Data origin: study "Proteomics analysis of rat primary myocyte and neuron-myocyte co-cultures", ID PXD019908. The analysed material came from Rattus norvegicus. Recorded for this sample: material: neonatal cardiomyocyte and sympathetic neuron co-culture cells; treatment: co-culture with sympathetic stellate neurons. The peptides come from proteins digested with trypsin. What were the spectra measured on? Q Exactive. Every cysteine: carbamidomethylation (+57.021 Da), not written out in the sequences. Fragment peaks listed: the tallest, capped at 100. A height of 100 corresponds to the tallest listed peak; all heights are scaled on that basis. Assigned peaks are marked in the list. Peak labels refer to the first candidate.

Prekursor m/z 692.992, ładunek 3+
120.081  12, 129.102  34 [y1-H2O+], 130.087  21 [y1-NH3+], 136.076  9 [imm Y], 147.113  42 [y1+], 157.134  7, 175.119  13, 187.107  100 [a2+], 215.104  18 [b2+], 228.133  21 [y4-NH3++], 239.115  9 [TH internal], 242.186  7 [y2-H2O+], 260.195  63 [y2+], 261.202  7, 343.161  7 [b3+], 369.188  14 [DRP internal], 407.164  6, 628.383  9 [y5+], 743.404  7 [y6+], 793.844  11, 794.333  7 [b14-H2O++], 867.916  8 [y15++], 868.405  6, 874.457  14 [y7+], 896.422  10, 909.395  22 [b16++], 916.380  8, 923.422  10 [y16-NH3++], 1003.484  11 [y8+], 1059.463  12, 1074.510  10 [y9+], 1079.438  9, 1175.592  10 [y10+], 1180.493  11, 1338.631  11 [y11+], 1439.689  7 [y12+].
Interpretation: DVQGTHTYTAEMDRPDIK
Reliability: confident
PTMs: none
Molecular formula: C87H137N25O32S
Theoretical neutral mass: 2075.9582 Da
Explained intensity: 81%
Cleavages seen: 12 of 17
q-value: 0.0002
Neutral mass: 2075.954 Da
Residues the ladder does not order: D1-V2, G4-H6, R14-D16